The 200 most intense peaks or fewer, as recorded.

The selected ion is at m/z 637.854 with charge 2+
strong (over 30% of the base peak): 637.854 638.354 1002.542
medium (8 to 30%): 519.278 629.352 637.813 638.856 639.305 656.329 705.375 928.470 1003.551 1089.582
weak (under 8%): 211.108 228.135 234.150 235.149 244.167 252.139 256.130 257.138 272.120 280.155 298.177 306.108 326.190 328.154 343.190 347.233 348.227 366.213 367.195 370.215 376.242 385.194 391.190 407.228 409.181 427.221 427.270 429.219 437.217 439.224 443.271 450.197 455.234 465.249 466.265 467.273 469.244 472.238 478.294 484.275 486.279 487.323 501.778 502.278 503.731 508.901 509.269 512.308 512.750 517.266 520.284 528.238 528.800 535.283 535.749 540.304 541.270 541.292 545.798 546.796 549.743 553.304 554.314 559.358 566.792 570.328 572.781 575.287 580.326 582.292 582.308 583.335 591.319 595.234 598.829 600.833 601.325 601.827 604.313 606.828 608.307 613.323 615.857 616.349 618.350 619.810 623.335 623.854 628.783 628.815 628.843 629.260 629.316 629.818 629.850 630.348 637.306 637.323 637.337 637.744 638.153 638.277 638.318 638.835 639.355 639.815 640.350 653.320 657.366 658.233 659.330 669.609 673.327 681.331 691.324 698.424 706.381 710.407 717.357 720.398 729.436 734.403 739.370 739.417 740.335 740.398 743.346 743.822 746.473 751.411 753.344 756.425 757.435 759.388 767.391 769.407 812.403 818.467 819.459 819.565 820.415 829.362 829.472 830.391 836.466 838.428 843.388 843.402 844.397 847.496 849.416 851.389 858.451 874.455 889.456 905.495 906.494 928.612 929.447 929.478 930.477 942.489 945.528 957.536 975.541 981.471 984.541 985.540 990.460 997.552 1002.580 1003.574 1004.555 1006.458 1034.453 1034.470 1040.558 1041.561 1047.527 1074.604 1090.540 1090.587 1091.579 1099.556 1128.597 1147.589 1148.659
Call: K[Carbamidomethyl]SPSLSVGDISK - likely or [Carbamidomethyl]-KSPSLSVGDISK - unlikely
Localization is not certain.
Measured neutral mass: 1273.693 Da
Interpreted peaks under the best match: 234.150 y2; 256.130 b2-NH3; 298.177 int. PSL; 347.233 y3; 370.215 b3; 407.228 b8^2+; 439.224 b4-H2O; 484.275 int. PSLSV; 501.778 y10^2+; 502.278 y10^2+ 13C; 519.278 y5; 520.284 y5 13C; 553.304 b5-NH3; 570.328 b5; 601.325 y6-NH3; 618.350 y6; 628.843 precursor-H2O^2+; 629.352 precursor-NH3^2+; 629.850 precursor-NH3^2+ 13C; 630.348 precursor-NH3^2+ 13C2; 637.854 precursor^2+; 657.366 b6; 705.375 y7; 706.381 y7 13C; 756.425 b7; 757.435 b7 13C; 818.467 y8; 905.495 y9; 906.494 y9 13C; 928.470 b9; 929.478 b9 13C; 930.477 b9 13C2; 984.541 y10-H2O; 985.540 y10-H2O 13C; 1002.542 y10; 1003.551 y10 13C; 1004.555 y10 13C2; 1041.561 b10; 1089.582 y11; 1090.587 y11 13C; 1128.597 b11

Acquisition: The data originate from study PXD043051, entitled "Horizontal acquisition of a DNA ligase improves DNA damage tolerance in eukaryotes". The biological material was derived from Adineta vaga. The sample: material: whole animal soluble protein extract. The sample was digested using trypsin. The instrument in this experiment was timsTOF Pro.